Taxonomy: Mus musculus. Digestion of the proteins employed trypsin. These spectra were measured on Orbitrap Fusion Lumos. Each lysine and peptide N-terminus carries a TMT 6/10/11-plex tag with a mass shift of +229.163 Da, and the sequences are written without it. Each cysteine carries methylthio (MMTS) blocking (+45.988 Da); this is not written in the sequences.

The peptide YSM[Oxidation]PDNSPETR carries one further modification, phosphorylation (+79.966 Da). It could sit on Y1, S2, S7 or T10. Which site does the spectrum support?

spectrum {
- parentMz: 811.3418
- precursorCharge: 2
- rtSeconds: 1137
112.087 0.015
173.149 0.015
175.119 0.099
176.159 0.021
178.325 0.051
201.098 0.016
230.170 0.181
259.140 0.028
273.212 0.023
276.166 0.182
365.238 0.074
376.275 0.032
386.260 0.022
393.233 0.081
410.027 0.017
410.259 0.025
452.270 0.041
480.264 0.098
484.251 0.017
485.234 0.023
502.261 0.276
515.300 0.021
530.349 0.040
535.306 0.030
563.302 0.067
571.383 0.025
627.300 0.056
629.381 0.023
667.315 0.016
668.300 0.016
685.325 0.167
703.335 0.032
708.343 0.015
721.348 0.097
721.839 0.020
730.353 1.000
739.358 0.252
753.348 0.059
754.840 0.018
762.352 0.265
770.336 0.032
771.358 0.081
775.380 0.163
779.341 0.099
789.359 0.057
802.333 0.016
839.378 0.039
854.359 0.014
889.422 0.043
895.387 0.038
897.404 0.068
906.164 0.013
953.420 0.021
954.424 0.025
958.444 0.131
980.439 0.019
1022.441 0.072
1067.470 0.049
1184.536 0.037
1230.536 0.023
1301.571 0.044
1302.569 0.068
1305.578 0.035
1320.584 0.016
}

The site is S7, and the peptide is written YSM[Oxidation]PDNS[Phospho]PETR. The ions y2 at 276.166 and y4 at 502.261 fit S7 and not T10. The ion evidence from b2 at 480.264, b3 at 627.300 and b5 at 839.378 matches a modified S7 and not a modification on S2. Evidence: b1 at 393.233, b2 at 480.264 and b3 at 627.300. Fits S7. Does not fit Y1.

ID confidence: almost certain, 99%
Peaks accounted for: {"Imm-R-17": 112.087, "y1": 175.119, "cleaved tag": 230.170, "y2-17": 259.140, "y2": 276.166, "a1": 365.238, "b1": 393.233, "a2": 452.270, "b2": 480.264, "y4-18": 484.251, "y4-17": 485.234, "y4": 502.261, "b3-64": 563.302, "b3": 627.300, "y6-98": 685.325, "parent-98^2": 762.352, "b5-64": 775.380, "parent-64^2": 779.341, "parent-18^2": 802.333, "b5": 839.378, "b6-64": 889.422, "y8-98": 897.404, "b6": 953.420, "b6 M+1": 954.424, "b7-98": 1022.441}